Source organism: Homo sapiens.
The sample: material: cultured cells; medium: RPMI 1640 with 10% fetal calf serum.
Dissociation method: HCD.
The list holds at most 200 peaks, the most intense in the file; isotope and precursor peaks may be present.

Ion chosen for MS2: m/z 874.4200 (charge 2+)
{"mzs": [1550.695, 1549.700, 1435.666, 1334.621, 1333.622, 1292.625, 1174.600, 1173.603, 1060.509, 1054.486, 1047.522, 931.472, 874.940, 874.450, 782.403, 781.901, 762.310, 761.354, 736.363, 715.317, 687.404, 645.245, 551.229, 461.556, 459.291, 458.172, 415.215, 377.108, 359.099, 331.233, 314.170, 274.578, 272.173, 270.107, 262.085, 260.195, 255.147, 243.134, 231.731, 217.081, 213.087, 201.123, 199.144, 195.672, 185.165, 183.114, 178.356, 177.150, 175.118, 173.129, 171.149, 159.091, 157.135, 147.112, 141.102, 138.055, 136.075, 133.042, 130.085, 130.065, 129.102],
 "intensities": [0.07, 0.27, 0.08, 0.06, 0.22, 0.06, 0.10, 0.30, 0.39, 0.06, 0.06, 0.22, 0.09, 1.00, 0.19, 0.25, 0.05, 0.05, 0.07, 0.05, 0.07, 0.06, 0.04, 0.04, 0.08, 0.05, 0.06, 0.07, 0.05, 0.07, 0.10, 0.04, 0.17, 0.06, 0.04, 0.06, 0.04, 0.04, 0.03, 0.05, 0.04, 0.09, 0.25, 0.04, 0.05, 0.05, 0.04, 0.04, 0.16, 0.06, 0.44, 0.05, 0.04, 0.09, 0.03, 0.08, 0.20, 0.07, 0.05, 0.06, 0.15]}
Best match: VVDTC[Carbamidomethyl]LEEDDLQALK
ID confidence: almost certain, 99%
Could also be: -
Mods: carbamidomethylation on C5
Elemental formula: C73H122N18O29S
Calculated monoisotopic mass: 1746.8346 Da
Mass error: -5.2 ppm
Explained intensity: 47%
Measured neutral mass: 1746.825 Da
Annotated peaks: 129.10 is y1-H2O | 130.09 is y1-NH3 | 133.04 is immonium C(cam) | 147.11 is y1 | 171.15 is a2 | 199.14 is b2 | 217.08 is internal DT | 243.13 is internal LE | 260.20 is y2 | 262.09 is internal TC[Carbamidomethyl] | 314.17 is b3 | 331.23 is y3 | 415.22 is b4 | 459.29 is y4 | 687.40 is y6 | 931.47 is y8 | 1060.51 is y9 | 1173.60 is y10 | 1174.60 is y10 isotope | 1333.62 is y11 | 1334.62 is y11 isotope | 1549.70 is y13 | 1550.70 is y13 isotope